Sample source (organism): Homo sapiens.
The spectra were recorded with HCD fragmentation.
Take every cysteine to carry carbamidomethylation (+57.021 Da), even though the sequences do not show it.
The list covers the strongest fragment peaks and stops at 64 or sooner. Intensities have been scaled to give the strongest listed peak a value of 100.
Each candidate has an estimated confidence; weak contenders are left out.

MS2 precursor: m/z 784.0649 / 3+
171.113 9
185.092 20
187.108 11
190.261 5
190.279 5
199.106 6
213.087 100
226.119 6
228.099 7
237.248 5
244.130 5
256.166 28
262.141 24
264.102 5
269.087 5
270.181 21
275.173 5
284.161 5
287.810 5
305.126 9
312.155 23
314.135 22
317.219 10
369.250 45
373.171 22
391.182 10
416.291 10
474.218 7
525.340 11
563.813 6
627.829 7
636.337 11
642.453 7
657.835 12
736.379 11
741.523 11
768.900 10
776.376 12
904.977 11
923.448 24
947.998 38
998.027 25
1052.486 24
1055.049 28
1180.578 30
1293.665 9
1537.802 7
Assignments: 262.141 = y2; 391.182 = y3; 776.376 = y7; 923.448 = y8; 1052.486 = y9; 1180.578 = y10; 1293.665 = y11; 768.900 = y13++; 947.998 = y17++; 1055.049 = y19++; 244.130 = y2-H2O; 373.171 = y3-H2O; 312.155 = int. PDV
Call: (carb)-TPDVSSALDKLKEFGNTLEDK
Confidence: 99%
Could also be: none
Modifications: carbamylation on the N-terminus; Formula: C101H164N26O38; Theoretical neutral mass: 2349.1700 Da; Error: +1.2 ppm; Protein match: Apolipoprotein C-I (APOC1, P02654); Residues: 27-47; Protein's organism: Homo sapiens; Observed mass: 2349.173 Da; Residues whose order the peaks leave open: T1-P2, D3-V4, S5-L8, D9-K10, G15-L18, D20-K21